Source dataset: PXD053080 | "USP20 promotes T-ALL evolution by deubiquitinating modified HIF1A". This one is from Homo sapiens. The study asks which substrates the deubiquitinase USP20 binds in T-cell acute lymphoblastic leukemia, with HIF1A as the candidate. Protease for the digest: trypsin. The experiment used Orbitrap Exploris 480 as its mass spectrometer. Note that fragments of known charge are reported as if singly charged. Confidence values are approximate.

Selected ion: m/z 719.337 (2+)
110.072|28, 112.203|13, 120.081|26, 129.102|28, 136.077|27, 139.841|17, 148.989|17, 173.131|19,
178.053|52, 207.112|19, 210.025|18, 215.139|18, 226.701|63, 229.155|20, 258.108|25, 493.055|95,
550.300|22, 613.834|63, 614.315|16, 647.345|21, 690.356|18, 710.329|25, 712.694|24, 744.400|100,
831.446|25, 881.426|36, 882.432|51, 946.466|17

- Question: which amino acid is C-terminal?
  L/I (leucine or isoleucine).

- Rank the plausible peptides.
  FSEQDSPPPSHPL
Conf.: almost certain

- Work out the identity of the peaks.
  immonium H (110.072); immonium F (120.081); a2 (207.112); y2 (229.155); y5 (550.300); y6 (647.345); parent-H2O++ (710.329); y7 (744.400); y8 (831.446); y9 (946.466)

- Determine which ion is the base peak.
  m/z: 744.400 | Ion: y7 | Description: the last 7 residues (PPPSHPL), charge 1+

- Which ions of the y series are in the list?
  y2, y5, y6, y7, y8 and y9.

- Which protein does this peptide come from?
  Ubiquitin carboxyl-terminal hydrolase 20 (USP20, Q9Y2K6), residues 107 to 119.